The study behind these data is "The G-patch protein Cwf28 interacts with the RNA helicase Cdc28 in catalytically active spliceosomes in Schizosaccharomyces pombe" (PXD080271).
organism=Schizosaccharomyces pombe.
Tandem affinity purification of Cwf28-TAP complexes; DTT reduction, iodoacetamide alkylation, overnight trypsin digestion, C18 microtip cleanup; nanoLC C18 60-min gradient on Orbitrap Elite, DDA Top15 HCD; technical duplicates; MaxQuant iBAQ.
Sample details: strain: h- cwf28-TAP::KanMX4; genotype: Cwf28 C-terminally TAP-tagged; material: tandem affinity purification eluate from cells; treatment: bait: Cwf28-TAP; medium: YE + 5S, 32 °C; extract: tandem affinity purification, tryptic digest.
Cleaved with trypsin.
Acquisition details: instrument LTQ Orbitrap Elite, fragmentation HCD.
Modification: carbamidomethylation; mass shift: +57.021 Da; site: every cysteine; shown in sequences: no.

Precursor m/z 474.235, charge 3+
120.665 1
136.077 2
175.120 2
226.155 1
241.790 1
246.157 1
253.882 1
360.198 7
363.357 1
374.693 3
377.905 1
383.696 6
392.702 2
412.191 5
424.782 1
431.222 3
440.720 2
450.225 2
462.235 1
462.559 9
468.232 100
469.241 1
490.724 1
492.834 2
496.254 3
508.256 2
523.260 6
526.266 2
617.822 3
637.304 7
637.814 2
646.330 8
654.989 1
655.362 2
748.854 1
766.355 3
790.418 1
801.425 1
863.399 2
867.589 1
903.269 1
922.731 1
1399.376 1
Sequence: EGSRPKENYNAR [very high]
PTMs: none | Calculated mass: 1419.6855 Da | Share of listed intensity explained: 81% | Bonds covered: 9 of 11 | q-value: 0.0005 | Protein: Pre-mRNA-splicing factor ATP-dependent RNA helicase-like protein cdc28 (cdc28, Q10752) | Protein positions: 69-80 | Protein's organism: Schizosaccharomyces pombe
Peak labels: 175.12: y1 | 246.16: y2 | 360.20: y3 | 523.26: y4 | 637.30: y5 | 766.36: y6 | 496.25: y8^2 | 617.82: y10^2 | 646.33: y11^2 | 431.22: y11^3 | 655.36: b6 | 392.70: b7^2 | 637.81: y11-NH3^2 | 412.19: b4-H2O | 383.70: b7-H2O^2 | 440.72: b8-H2O^2 | 468.23: parent-H2O^3 | 226.16: int PK | 469.24: int PKEN | 136.08: Y immonium